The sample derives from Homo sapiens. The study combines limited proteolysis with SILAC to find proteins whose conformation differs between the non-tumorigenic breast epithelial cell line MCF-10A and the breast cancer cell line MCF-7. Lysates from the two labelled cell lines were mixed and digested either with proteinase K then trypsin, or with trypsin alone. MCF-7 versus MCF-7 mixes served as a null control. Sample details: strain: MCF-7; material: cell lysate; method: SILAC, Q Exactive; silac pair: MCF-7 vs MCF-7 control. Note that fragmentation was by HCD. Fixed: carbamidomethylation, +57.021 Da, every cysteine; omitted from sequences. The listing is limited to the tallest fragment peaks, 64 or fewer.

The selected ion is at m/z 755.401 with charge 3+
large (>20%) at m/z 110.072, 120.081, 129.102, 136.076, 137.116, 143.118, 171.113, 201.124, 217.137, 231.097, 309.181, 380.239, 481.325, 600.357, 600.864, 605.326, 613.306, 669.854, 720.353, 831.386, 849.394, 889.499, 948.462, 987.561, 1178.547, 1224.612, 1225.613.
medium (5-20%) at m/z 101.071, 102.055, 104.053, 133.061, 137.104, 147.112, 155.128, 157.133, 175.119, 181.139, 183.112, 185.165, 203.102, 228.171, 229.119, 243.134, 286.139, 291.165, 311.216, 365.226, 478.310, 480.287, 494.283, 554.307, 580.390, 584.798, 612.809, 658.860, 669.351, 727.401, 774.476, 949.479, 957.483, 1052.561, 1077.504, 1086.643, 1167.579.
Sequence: VKQKGADFLVTEVEN(deam)GGSLGSK (99%)
Molecular formula: C98H162N26O35
Theoretical neutral mass: 2263.1696 Da
Share of listed intensity explained: 38%
Source protein: Pyruvate kinase PKM (PKM, P14618)
Organism: Homo sapiens
Order not shown by the fragments: V1-K2, Q3-D7, F8-L9, G16-L19, G20-S21
Peak annotations: 147.11 is y1, 291.17 is y3, 605.33 is y7, 720.35 is y8, 849.39 is y9, 948.46 is y10, 1077.50 is y11, 1178.55 is y12, 228.17 is b2, 727.40 is b7, 987.56 is b9, 494.28 is b9 2+, 1086.64 is b10, 658.86 is b12 2+, 129.10 is y1-H2O, 831.39 is y9-H2O, 101.07 is immonium Q, 102.06 is immonium E, 120.08 is immonium F